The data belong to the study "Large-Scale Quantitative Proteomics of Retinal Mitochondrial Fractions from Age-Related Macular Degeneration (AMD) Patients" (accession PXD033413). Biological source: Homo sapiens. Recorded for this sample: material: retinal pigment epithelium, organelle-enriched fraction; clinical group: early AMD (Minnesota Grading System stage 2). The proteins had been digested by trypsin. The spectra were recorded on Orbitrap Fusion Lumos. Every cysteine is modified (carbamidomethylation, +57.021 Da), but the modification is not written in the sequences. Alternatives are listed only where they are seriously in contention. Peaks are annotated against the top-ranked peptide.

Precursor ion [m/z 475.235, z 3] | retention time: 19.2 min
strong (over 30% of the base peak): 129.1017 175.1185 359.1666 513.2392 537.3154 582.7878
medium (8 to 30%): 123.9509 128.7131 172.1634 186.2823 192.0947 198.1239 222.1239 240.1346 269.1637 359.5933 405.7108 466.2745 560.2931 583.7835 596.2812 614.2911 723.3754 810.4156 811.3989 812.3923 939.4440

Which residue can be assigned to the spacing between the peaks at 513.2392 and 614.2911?
A difference of 101.0519 is observed; it matches threonine (T), residue mass 101.0477.

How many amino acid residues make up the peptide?
13 residues in total.

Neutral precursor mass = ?
Subtract 1.00728 from the m/z and multiply the result by 3: 1422.683 Da.

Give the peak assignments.
175.1185 -> y1+, 269.1637 -> y4++, 359.1666 -> b3+, 405.7108 -> y7++, 466.2745 -> y3+, 513.2392 -> b5+, 537.3154 -> y4+, 596.2812 -> b6-H2O+, 614.2911 -> b6+, 723.3754 -> y6+, 810.4156 -> y7+

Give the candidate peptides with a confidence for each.
RSDPGTSGEAYKR
Match confidence: 99%
Other candidates: -